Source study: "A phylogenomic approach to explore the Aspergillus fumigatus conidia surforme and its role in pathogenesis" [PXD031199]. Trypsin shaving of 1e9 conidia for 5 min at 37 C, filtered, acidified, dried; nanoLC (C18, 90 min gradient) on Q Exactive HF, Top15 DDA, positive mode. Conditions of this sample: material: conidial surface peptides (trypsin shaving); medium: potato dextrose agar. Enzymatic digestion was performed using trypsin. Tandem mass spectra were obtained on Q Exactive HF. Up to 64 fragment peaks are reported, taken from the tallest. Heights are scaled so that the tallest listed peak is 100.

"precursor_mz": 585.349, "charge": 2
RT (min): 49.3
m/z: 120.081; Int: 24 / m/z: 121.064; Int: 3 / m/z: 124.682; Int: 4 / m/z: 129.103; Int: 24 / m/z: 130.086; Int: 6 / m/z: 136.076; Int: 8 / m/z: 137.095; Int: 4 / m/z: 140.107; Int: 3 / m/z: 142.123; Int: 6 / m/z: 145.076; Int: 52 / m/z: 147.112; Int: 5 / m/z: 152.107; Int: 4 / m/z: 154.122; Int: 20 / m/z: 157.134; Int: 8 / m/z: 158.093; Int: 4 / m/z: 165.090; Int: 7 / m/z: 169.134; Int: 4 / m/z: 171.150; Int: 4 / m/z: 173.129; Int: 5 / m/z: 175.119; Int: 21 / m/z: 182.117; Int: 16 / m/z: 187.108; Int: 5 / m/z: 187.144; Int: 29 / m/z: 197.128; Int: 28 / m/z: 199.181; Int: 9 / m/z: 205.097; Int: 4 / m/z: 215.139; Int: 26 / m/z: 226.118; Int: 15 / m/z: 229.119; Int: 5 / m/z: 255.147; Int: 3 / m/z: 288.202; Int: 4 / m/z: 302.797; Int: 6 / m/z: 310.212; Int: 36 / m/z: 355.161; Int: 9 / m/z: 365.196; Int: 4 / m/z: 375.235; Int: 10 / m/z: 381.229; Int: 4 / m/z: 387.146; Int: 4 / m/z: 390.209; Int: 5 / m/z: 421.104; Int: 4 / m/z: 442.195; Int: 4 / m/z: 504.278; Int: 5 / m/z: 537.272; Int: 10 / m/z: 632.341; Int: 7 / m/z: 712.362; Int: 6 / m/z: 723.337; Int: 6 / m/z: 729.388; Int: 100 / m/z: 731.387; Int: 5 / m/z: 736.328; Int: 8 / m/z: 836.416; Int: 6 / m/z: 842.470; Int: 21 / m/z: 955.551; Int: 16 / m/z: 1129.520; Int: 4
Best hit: LTILPQESIR
Estimated confidence: 99%
PTMs: none; Chemical formula: C52H92N14O16; Share of listed intensity explained: 54%; Bonds covered: 8 of 9; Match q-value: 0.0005; Observed mass: 1168.683 Da
Ion assignments: 158.093 = y1-NH3 | 175.119 = y1 | 187.144 = a2 | 197.128 = b2-H2O | 215.139 = b2 | 226.118 = int(PQ) | 288.202 = y2 | 310.212 = b3-H2O | 355.161 = int(PQE) | 365.196 = y6(2+) | 375.235 = y3 | 442.195 = int(PQES) | 504.278 = y4 | 632.341 = y5 | 712.362 = y6-NH3 | 729.388 = y6 | 842.470 = y7 | 955.551 = y8